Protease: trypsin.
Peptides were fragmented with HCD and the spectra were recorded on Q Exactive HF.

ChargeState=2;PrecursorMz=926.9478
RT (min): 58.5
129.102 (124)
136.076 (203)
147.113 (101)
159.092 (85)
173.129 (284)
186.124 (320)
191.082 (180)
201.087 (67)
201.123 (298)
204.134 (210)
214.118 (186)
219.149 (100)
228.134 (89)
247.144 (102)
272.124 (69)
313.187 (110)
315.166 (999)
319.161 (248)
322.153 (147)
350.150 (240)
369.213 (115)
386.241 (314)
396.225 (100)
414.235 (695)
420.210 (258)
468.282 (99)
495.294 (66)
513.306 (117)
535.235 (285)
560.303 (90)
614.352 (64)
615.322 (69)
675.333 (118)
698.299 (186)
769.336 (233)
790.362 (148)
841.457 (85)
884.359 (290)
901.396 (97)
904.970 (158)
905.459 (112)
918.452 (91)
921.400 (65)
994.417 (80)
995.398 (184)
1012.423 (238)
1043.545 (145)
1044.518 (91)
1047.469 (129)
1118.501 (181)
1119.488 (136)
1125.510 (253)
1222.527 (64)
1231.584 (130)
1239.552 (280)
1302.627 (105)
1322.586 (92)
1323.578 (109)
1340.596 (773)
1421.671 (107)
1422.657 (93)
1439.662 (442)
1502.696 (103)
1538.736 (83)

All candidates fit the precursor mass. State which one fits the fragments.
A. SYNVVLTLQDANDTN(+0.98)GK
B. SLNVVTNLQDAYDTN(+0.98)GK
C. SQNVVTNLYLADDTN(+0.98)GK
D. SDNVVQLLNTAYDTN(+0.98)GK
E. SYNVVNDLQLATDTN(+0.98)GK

B, SLNVVTNLQDAYDTN(+0.98)GK. How many b and y ions does each candidate match? 5 for A, 19 for B, 5 for C, 7 for D and 5 for E.

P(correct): 0.99
Peaks accounted for: 147.113 y1; 204.134 y2; 319.161 y3; 420.210 y4; 535.235 y5; 698.299 y6; 769.336 y7; 884.359 y8; 1012.423 y9; 1125.510 y10; 1239.552 y11; 1340.596 y12; 1439.662 y13; 1538.736 y14; 201.123 b2; 315.166 b3; 414.235 b4; 513.306 b5; 614.352 b6; 129.102 y1-H2O; 186.124 y2-H2O; 994.417 y9-H2O; 995.398 y9-NH3; 1222.527 y11-NH3; 1322.586 y12-H2O; 1323.578 y12-NH3; 396.225 b4-H2O; 495.294 b5-H2O; 173.129 a2; 386.241 a4; 214.118 int NV; 228.134 int LN; 313.187 int NVV; 136.076 Imm-Y